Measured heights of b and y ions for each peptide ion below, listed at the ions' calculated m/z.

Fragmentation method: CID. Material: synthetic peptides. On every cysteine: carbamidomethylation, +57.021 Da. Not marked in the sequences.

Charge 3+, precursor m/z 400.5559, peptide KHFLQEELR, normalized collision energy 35
394.2191|999 "y6++"
175.1190|800 "y1"
536.2827|773 "y8++"
546.2882|748 "y4"
288.2030|592 "y2"
417.2456|365 "y3"
456.7323|199 "b7++"
526.3137|196 "b4"
513.2744|177 "b8++"
413.2296|167 "b3"
467.7533|145 "y7++"
674.3468|141 "y5"
327.6897|140 "b5++"
266.1612|134 "b2"
337.6770|120 "y5++"
263.6605|91 "b4++"
654.3722|66 "b5"
787.4308|41 "y6"
209.1264|37 "y3++"
273.6477|37 "y4++"
207.1184|14 "b3++"
783.4148|11 "b6"
912.4574|2 "b7"
934.4993|2 "y7"
1025.5415|1 "b8"

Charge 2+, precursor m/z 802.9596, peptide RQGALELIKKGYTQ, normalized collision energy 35
729.9250|999 "b13++"
881.5203|307 "b8"
1458.8428|306 "b13"
679.4012|274 "b12++"
1009.6153|241 "b9"
596.3038|162 "y5"
655.3522|140 "b6"
724.3988|131 "y6"
1137.7102|127 "b10"
768.4363|98 "b7"
597.8695|97 "b11++"
569.3588|97 "b10++"
1263.7307|51 "y11"
950.5670|37 "y8"
526.3096|30 "b5"
837.4828|27 "y7"
1194.7317|19 "b11"
1357.7950|17 "b12"
413.2256|15 "b4"
411.1874|14 "y3"
468.2089|12 "y4"
632.3690|12 "y11++"
342.1884|11 "b3"
1079.6095|11 "y9"
540.3084|10 "y9++"
248.1241|10 "y2"
441.2638|7 "b8++"
1448.8108|6 "y13"
285.1670|6 "b2"
1192.6936|4 "y10"
505.3113|4 "b9++"
1320.7522|3 "y12"
419.2451|3 "y7++"

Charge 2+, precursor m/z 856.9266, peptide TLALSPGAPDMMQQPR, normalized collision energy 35
1227.5609|999 "y11"
1002.4495|734 "y8"
614.2841|643 "y11++"
711.4036|417 "b8"
486.2922|261 "b5"
1314.5929|213 "y12"
657.8001|148 "y12++"
659.3293|134 "y5"
286.1761|115 "b3"
1441.6814|105 "b14"
528.2889|78 "y4"
790.3698|76 "y6"
399.2602|75 "b4"
640.3665|72 "b7"
272.1717|69 "y2"
565.7577|66 "y10++"
1073.4867|65 "y9"
400.2303|62 "y3"
1130.5082|60 "y10"
808.4564|53 "b9"
583.3450|36 "b6"
923.4833|36 "b10"
905.3968|34 "y7"
1313.6228|33 "b13"
1054.5238|30 "b11"
537.2469|19 "y9++"
1185.5642|18 "b12"
1498.7141|11 "y14"
1538.7341|5 "b15"
1427.6770|5 "y13"

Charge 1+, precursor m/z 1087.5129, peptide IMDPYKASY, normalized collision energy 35
728.3614|999 "y6"
819.4069|574 "b7"
906.4390|451 "b8"
748.3698|188 "b6"
843.3883|133 "y7"
620.2748|116 "b5"
468.2453|109 "y4"
631.3086|21 "y5"
974.4288|11 "y8"
457.2115|10 "b4"
360.1588|5 "b3"
340.1503|2 "y3"

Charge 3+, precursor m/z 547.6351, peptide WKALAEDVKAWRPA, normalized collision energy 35
663.8619|999 "y12++"
529.2881|523 "y4"
414.2480|421 "y7++"
600.3253|278 "y5"
628.3433|216 "y11++"
814.4094|214 "b7"
728.4202|188 "y6"
536.2827|163 "y9++"
727.8988|130 "b12++"
727.9094|130 "y13++"
521.2900|121 "b9++"
571.8013|120 "y10++"
471.7614|95 "y8++"
187.1077|82 "y2"
499.3027|81 "b4"
364.7137|73 "y6++"
315.1815|72 "b2"
699.3824|65 "b6"
570.3398|62 "b5"
776.4252|52 "b13++"
343.2088|51 "y3"
913.4778|46 "b8"
457.2425|39 "b8++"
386.2187|37 "b3"
649.8482|27 "b11++"
827.4886|23 "y7"
556.8086|18 "b10++"
942.5156|12 "y8"
350.1949|7 "b6++"
265.1477|5 "y4++"
158.0944|5 "b2++"
1041.5728|5 "b9"
250.1550|5 "b4++"
1071.5582|3 "y9"
1142.5953|3 "y10"
172.1080|2 "y3++"
1112.6099|1 "b10"
1298.6892|1 "b11"

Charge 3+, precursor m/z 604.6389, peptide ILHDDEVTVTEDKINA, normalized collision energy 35
804.9094|999 "b14++"
861.9308|866 "b15++"
790.3941|470 "y7"
511.7613|349 "b9++"
560.3038|327 "y5"
689.3464|301 "y6"
562.2852|224 "b10++"
923.4469|183 "b8"
395.7007|149 "y7++"
445.2349|141 "y8++"
445.2769|141 "y4"
748.3674|110 "b13++"
822.3992|108 "b7"
462.2271|105 "b8++"
1022.5153|105 "b9"
626.8064|87 "b11++"
684.3199|83 "b12++"
204.0979|54 "y2"
495.7588|50 "y9++"
889.4625|47 "y8"
411.7032|27 "b7++"
594.2882|27 "b5"
723.3308|21 "b6"
990.5102|15 "y9"
793.3707|13 "y14++"
227.1754|9 "b2"
1123.5630|8 "b10"
317.1819|7 "y3"
479.2613|6 "b4"
364.2343|6 "b3"
345.1768|5 "y6++"
609.8143|5 "y11++"
849.9127|5 "y15++"
362.1690|3 "b6++"
1252.6056|1 "b11"
1367.6326|1 "b12"
667.3277|1 "y12++"